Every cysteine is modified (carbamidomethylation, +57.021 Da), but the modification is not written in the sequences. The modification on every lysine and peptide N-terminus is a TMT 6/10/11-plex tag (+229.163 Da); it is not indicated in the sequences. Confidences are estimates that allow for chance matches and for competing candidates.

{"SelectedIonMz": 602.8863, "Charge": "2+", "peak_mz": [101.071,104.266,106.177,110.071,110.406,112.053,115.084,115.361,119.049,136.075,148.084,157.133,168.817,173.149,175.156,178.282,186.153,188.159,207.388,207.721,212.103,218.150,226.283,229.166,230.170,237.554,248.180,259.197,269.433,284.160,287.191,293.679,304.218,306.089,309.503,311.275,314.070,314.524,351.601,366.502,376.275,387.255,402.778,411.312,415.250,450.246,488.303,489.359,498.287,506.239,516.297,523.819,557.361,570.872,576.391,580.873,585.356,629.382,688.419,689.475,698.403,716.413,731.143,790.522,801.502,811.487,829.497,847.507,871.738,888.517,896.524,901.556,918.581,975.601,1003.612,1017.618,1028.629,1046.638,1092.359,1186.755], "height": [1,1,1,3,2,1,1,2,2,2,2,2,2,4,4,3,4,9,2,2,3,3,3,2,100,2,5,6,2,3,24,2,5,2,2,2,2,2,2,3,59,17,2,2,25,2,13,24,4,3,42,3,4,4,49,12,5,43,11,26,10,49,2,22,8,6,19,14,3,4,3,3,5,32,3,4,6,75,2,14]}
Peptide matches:
#1 GQTLSLK (confidence 99%)
Mods: only the fixed ones | Molecular formula: C48[13C]8H99N11[15N]2O15 | Calculated monoisotopic mass: 1203.7593 Da | Error: -1.0 ppm | Bonds covered: 6 of 6 | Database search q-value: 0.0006 | Neutral mass: 1203.758 Da
Fragment assignments:
* 376.275 = y1
* 489.359 = y2
* 576.391 = y3
* 689.475 = y4
* 790.522 = y5
* 918.581 = y6
* 287.191 = b1
* 415.250 = b2
* 516.297 = b3
* 629.382 = b4
* 716.413 = b5
* 829.497 = b6
* 901.556 = y6-NH3
* 498.287 = b3-H2O
* 698.403 = b5-H2O
* 811.487 = b6-H2O
* 259.197 = a1
* 387.255 = a2
* 488.303 = a3
* 688.419 = a5
* 801.502 = a6
* 101.071 = Q immonium
* 230.170 = tag ion

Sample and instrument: For digestion, trypsin was used. MS/MS acquired on Orbitrap Fusion Lumos.